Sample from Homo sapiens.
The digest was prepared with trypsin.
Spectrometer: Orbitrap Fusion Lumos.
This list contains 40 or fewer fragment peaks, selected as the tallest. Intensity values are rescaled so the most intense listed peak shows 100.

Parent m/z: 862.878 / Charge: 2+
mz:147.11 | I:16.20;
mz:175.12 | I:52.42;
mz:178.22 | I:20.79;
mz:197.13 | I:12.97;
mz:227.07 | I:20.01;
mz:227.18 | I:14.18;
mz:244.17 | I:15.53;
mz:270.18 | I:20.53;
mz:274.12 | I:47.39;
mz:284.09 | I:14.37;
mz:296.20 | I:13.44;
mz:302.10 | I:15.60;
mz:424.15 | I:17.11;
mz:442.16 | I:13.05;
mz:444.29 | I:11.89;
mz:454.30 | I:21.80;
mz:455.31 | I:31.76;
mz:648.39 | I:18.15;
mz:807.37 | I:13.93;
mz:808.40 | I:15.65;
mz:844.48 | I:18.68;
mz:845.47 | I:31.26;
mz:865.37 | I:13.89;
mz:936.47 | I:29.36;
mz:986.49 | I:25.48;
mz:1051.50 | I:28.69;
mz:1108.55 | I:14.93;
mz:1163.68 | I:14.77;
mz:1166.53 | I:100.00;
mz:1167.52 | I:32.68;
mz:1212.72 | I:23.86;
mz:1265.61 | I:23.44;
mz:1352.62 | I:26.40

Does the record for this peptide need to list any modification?
Yes - deamidation on N7 and carbamidomethylation on C10.

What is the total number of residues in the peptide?
Length: 16 residues.

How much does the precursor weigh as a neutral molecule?
1723.741 Da [(m/z − 1.00728) × 2].

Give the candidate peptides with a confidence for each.
EDGASVN(deam)DQC(cam)GFGVLR, 99%

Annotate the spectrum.
1166.53: y10+, 175.12: y1+, 936.47: y8+, 1051.50: y9+, 1352.62: y12+, 1265.61: y11+, 270.18: int(GVL), 227.07: b2-H2O+, 648.39: y6+, 808.40: y7+, 302.10: b3+, 284.09: b3-H2O+, 442.16: b5-H2O+, 444.29: y4+

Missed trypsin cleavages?
There are none.

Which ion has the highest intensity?
The ion y10+ gives the peak at m/z 1166.53; it corresponds to the last 10 residues (NDQCGFGVLR), charge 1+.

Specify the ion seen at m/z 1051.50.
The peak at m/z 1051.50 is y9+: the last 9 residues (DQCGFGVLR), charge 1+.